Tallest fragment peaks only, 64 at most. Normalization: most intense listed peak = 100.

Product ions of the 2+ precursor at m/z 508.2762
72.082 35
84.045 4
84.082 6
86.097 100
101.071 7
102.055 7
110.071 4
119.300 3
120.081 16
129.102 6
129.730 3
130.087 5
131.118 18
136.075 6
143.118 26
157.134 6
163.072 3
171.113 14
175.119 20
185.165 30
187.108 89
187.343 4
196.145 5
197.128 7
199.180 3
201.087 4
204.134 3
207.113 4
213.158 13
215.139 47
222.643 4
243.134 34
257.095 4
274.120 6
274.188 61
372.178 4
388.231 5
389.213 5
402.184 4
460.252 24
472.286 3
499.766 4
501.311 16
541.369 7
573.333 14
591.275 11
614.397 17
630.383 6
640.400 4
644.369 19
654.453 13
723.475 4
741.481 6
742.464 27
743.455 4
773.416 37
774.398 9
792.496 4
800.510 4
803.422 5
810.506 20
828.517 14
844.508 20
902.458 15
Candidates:
* LEEALADVR: 99%
Modified residues: none
Precursor error: +3.2 ppm
Bonds covered: 8 of 8
Precursor neutral mass: 1014.538 Da
Order taken from the database: none
Peaks accounted for:
y1+ 175.12
y2+ 274.19
y3+ 389.21
y4+ 460.25
y5+ 573.33
y6+ 644.37
y7+ 773.42
y8+ 902.46
b2+ 243.13
b3+ 372.18
a2+ 215.14
parent-NH3++ 499.77
internal-EA 201.09
Imm-V 72.08
Imm-E-H2O 84.05
Imm-L/I 86.10
Imm-E 102.06

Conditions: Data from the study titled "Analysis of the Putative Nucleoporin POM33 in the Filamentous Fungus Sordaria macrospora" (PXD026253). Organism: Sordaria macrospora. Recorded for this sample: material: mycelium; medium: biomalt maize medium (BMM), liquid; time: 3 days growth; extract: anti-TagRFP-T pulldown, in-gel tryptic digest. Digested with trypsin. The experiment used Q Exactive HF as its mass spectrometer. Charge deconvolution was applied to those fragments whose charge was readable.